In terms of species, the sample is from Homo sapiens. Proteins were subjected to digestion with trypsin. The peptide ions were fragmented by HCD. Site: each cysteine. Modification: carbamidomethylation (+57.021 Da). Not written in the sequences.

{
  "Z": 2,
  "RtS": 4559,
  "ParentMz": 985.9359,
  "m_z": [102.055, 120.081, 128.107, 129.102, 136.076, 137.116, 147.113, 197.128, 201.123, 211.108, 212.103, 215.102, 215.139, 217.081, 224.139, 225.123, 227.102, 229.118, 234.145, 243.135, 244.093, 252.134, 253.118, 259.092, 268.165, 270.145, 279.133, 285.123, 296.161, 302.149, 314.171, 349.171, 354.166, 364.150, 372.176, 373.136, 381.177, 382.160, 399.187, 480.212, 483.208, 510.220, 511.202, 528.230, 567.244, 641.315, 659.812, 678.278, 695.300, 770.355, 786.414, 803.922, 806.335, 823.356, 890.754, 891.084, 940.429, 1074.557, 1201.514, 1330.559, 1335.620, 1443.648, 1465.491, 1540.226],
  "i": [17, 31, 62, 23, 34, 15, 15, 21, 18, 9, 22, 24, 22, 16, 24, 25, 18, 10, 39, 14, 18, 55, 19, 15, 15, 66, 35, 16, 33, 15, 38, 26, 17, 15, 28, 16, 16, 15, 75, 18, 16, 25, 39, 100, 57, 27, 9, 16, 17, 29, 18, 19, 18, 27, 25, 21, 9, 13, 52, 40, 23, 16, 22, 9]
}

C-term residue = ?
K (lysine).

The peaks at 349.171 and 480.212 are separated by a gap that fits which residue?
Taking the difference yields 131.041, in agreement with methionine (M), residue mass 131.040.

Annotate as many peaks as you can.
y1 (147.11), y2 (234.15), y3 (349.17), y4 (480.21), y5 (567.24), y6 (695.30), y7 (823.36), y10 (1201.51), y11 (1330.56), y12 (1443.65), b2 (270.15), b3 (399.19), b4 (528.23), b5 (641.32), b6 (770.36), y1-H2O (129.10), y6-NH3 (678.28), y7-NH3 (806.34), b2-H2O (252.13), b2-NH3 (253.12), b3-H2O (381.18), b3-NH3 (382.16), b4-H2O (510.22), b4-NH3 (511.20), a1 (128.11), internal EL-CO (215.14), internal ES (217.08), internal EL-H2O (225.12), internal EL (243.14), internal NE (244.09), internal EE (259.09), internal EEL-H2O (354.17), internal EEL (372.18), internal NEE (373.14), imm(E) (102.06), imm(Y) (136.08)

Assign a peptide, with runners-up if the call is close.
(ac)-INEELESQYQQSMDSK
Estimated confidence: 0.99

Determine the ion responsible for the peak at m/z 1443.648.
m/z 1443.648 is y12: the last 12 residues (LESQYQQSMDSK), charge 1+.

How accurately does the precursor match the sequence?
The m/z calculates to 985.9360, so the error is -0.1 ppm.

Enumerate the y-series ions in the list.
y1, y2, y3, y4, y5, y6, y7, y10, y11 and y12.